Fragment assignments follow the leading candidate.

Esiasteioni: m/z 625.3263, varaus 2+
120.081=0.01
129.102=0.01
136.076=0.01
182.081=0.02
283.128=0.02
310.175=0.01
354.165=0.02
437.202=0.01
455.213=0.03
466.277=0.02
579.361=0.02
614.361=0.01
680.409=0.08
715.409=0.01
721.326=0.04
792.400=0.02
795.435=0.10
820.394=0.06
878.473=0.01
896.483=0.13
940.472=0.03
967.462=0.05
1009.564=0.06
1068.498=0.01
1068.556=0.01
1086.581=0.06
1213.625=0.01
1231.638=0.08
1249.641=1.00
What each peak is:
- 136.076: imm Y
- 182.081: y1
- 310.175: y2
- 354.165: b3
- 437.202: b4-H2O
- 455.213: b4
- 466.277: y3
- 579.361: y4
- 680.409: y5
- 795.435: y6
- 878.473: y7-H2O
- 896.483: y7
- 940.472: b8
- 1009.564: y8
- 1249.641: precursor
First choice: [Gln->pyro-Glu]-QELTDTLRKY
Conf.: high, 99%
Modifications: cyclisation to pyroglutamate on the N-terminus | Monoisotopic mass: 1248.6350 Da | Precursor mass error: +2.4 ppm | Intensity explained: 79% | Backbone bonds with an ion: 8 of 9 | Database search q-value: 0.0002 | Protein: Methylcytosine dioxygenase TET3 (TET3, O43151) | Location: 941-950

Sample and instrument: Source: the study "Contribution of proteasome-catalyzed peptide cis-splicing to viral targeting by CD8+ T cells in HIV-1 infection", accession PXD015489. The biological source of the sample is Homo sapiens. The study asks whether proteasome-catalyzed peptide cis-splicing generates HLA class I-bound HIV-1 epitopes on infected cells. HLA-I peptides were immunoprecipitated from HIV-1-infected and uninfected human cell lines (C8166 T cells and CD4.221 single HLA allele transfectants) and sequenced de novo by LC-MS/MS to find spliced viral peptides. Recorded for this sample: strain: C8166; material: T cell line cells; treatment: uninfected; extract: HLA class I-bound peptides (W6/32 immunoprecipitation). These peptides were analyzed without prior protease digestion. The instrument in this experiment was Orbitrap Fusion Lumos.